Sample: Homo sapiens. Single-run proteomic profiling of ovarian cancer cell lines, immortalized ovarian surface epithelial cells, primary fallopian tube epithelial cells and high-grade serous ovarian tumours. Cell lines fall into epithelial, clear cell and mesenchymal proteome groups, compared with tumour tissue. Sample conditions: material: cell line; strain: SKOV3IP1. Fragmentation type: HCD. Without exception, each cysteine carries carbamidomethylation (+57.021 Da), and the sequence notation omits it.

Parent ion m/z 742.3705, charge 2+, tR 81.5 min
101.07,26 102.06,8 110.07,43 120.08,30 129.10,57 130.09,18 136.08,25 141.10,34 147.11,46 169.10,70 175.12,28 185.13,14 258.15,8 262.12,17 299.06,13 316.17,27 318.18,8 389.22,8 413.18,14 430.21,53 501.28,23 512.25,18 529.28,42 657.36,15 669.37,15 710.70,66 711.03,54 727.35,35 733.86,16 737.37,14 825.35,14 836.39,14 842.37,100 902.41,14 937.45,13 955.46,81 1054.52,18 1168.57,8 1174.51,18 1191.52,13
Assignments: 147.11 [y1+ +K] | 318.18 [y3+ +GN] | 389.22 [y4+ +A] | 727.35 [y8+] | 842.37 [y9+ +N(deam)] | 955.46 [y10+ +I] | 1054.52 [y11+ +V] | 1168.57 [y12+ +N] | 169.10 [b2+ +PA] | 316.17 [b3+ +F] | 430.21 [b4+ +N] | 529.28 [b5+ +V] | 129.10 [y1-H2O+] | 130.09 [y1-NH3+] | 825.35 [y9-NH3+] | 937.45 [y10-H2O+] | 413.18 [b4-NH3+] | 512.25 [b5-NH3+] | 141.10 [a2+] | 501.28 [a5+] | 733.86 [precursor-NH3++] | 262.12 [internal FN] | 110.07 [immonium H] | 120.08 [immonium F]
Proposed sequence: PAFNVIN(deam)GGSHAGNK
Confidence: 99%
Chemical formula: C64H98N20O21; Theoretical neutral mass: 1482.7215 Da; Precursor error: +3.3 ppm; Intensity explained: 70%; Order not fixed by the main ion series: P1-A2, G8-H11, G13-N14